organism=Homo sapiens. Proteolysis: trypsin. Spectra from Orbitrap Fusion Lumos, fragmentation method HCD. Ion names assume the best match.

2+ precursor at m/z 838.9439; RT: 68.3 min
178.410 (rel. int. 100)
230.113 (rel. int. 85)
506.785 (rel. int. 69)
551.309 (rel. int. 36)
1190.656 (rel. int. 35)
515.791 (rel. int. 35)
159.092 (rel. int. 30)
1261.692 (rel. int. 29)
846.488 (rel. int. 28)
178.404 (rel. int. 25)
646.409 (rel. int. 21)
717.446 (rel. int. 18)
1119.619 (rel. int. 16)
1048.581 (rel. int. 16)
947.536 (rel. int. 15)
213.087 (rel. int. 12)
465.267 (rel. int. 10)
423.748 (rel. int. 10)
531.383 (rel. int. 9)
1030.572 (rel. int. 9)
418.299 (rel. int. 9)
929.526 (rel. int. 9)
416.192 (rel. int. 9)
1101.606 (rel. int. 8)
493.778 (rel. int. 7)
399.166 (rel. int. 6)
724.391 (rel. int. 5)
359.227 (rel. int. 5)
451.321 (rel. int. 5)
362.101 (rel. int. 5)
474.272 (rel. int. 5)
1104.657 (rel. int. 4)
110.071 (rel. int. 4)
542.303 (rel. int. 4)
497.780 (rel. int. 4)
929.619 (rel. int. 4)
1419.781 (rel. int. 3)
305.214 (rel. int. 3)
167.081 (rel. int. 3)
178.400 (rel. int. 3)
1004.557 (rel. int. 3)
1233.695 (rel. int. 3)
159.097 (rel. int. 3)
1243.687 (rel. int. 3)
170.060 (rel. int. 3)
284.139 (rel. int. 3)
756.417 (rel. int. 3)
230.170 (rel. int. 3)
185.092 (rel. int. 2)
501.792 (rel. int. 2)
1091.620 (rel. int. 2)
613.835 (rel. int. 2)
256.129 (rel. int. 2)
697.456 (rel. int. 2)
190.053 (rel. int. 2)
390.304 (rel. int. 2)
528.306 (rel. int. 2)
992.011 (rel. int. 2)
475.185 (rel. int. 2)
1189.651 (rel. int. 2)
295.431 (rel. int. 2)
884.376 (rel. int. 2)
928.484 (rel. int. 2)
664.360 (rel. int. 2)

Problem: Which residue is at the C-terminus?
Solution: It is asparagine (N).

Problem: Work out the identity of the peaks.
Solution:
y2 230.113
y3 416.192
b1 418.299
b2 531.383
b3 646.409
b4 717.446
b5 846.488
b6 947.536
b7 1048.581
b8 1119.619
b9 1190.656
b10 1261.692
y2-NH3 213.087
y3-NH3 399.166
b6-H2O 929.526
b7-H2O 1030.572
b8-H2O 1101.606
b10-H2O 1243.687
a1 390.304
a8 1091.620
a10 1233.695
int. WP 284.139
imm. W 159.092
cleaved tag 305.214

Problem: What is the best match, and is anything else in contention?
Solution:
1. (+304.21)-LIDAETTAAAWPN [99%]

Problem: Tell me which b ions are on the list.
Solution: b1, b2, b3, b4, b5, b6, b7, b8, b9 and b10.

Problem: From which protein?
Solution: Triokinase/FMN cyclase (TKFC, Q3LXA3), residues 326 to 338.

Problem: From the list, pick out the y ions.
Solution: y2 and y3.